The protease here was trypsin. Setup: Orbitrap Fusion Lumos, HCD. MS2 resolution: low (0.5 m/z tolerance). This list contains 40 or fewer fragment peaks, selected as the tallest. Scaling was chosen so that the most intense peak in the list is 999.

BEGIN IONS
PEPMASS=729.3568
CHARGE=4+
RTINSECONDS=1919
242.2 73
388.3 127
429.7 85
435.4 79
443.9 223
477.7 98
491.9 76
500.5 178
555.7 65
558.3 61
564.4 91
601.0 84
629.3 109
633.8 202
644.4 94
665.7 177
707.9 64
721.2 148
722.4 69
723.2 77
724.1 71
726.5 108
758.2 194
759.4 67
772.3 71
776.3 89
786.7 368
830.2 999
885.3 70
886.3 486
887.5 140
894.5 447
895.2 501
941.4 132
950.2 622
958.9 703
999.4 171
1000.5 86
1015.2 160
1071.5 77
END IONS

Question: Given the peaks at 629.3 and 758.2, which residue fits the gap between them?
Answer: The gap comes to 128.9. The residue that fits is glutamate (E), residue mass 129.0.

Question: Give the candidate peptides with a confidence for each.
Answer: YQHEAEQLQESLEEEIEGKNEILR
Confidence: 99%

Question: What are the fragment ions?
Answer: b7(2+) 443.9 | b8(2+) 500.5 | b4 558.3 | b9(2+) 564.4 | y10(2+) 601.0 | b5 629.3 | y5 644.4 | y11(2+) 665.7 | b6 758.2 | b6 iso1 759.4 | y6 772.3 | y13(2+) or y20(3+) 786.7 | y14(2+) 830.2 | b7 886.3 | y15(2+) 894.5 | y8-NH3 941.4 | y16(2+) 958.9 | b8 999.4 | b8 iso1 1000.5 | y17(2+) 1015.2 | y9 1071.5